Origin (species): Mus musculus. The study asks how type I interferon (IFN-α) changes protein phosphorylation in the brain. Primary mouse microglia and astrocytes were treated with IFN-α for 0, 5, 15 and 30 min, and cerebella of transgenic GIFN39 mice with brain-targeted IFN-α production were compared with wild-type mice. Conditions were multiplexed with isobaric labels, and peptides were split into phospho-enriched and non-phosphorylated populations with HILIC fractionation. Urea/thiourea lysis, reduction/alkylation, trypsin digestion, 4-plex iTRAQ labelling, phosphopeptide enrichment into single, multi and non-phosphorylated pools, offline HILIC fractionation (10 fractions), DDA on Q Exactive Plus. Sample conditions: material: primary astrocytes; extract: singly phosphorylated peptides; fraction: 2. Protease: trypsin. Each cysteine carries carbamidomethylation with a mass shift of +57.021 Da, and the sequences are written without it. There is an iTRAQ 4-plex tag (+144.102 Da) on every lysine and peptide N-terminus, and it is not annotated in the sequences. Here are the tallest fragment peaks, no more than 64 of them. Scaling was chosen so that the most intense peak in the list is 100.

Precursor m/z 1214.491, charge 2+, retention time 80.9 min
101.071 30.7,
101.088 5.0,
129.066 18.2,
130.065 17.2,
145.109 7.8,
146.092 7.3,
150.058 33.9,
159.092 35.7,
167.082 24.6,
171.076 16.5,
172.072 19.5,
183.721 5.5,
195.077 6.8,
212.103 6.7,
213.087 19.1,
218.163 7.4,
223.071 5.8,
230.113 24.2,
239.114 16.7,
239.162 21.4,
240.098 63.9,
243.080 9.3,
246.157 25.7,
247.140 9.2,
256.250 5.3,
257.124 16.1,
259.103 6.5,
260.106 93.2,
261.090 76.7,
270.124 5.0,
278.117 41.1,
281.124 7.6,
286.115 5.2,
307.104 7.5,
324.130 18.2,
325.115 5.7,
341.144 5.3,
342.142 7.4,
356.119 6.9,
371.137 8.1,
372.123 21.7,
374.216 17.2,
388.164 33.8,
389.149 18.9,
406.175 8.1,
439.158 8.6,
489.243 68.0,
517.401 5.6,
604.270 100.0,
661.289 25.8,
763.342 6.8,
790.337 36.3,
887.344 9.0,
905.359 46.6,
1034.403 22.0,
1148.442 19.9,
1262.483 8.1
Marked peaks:
101.071  immonium Q
145.109  whole tag
150.058  y1
159.092  immonium W
172.072  internal NG
212.103  internal TQ-H2O
218.163  a1
230.113  internal TQ
246.157  b1
257.124  internal QQ
259.103  internal GNS
260.106  y2-H2O
261.090  y2-NH3
278.117  y2
286.115  internal NGN
374.216  b2
388.164  y3-H2O
389.149  y3-NH3
406.175  y3
489.243  b3
604.270  b4
661.289  b5
790.337  b6
887.344  b7-H2O
905.359  b7
1034.403  b8
1148.442  b9
1262.483  b10
Sequences that fit: {"TQDDGEDENNTWNGNSTQQM": "confident, 99%"}
Modifications: only the fixed ones
Intensity explained: 70%
Cleavages seen: 13 of 19
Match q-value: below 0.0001
Order taken from the database: T11-T17